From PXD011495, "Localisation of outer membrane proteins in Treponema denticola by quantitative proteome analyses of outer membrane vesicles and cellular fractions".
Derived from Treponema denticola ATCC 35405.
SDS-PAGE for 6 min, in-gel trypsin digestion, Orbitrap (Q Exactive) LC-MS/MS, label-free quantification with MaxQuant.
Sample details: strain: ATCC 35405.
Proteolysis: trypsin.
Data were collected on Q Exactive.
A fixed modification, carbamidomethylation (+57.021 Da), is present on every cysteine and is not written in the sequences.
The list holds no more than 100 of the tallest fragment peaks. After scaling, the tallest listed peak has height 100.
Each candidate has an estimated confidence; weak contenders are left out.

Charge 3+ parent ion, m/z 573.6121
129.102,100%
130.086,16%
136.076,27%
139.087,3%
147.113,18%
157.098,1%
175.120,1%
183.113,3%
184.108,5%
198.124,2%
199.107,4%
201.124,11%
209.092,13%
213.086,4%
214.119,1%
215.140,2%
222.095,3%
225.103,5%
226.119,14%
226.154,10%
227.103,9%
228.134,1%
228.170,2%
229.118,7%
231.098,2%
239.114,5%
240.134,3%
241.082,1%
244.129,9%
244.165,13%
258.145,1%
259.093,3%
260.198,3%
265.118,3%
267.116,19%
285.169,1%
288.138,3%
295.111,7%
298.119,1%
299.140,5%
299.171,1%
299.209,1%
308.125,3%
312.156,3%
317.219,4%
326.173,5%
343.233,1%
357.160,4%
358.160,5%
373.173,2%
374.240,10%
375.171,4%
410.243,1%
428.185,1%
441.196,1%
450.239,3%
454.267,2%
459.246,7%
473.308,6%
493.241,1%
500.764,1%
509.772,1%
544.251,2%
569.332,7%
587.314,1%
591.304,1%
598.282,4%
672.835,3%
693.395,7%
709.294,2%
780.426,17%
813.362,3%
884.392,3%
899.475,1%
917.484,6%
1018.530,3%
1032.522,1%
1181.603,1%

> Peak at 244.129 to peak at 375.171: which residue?
Gap: 131.042 | Match: methionine (M) | Residue mass: 131.040

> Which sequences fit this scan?
DKMYYTHSGYVGGLK
Reliability: high, 99%

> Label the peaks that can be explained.
y1 at 147.113, y2 at 260.198, y3 at 317.219, y4 at 374.240, y5 at 473.308, y7 at 693.395, y8 at 780.426, y9 at 917.484, y9^2 at 459.246, y10 at 1018.530, y10^2 at 509.772, y11 at 1181.603, y11^2 at 591.304, y12^2 at 672.835, b2 at 244.129, b3 at 375.171, y1-H2O at 129.102, y1-NH3 at 130.086, y3-H2O at 299.209, y9-H2O at 899.475, y9-H2O^2 at 450.239, y10-H2O^2 at 500.764, b2-H2O at 226.119, b2-NH3 at 227.103, b3-H2O at 357.160, int VGG at 214.119, int GGL at 228.134, int SGY at 308.125, int YYT at 428.185, imm. Y at 136.076

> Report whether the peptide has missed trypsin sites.
Missed after K2; count 1.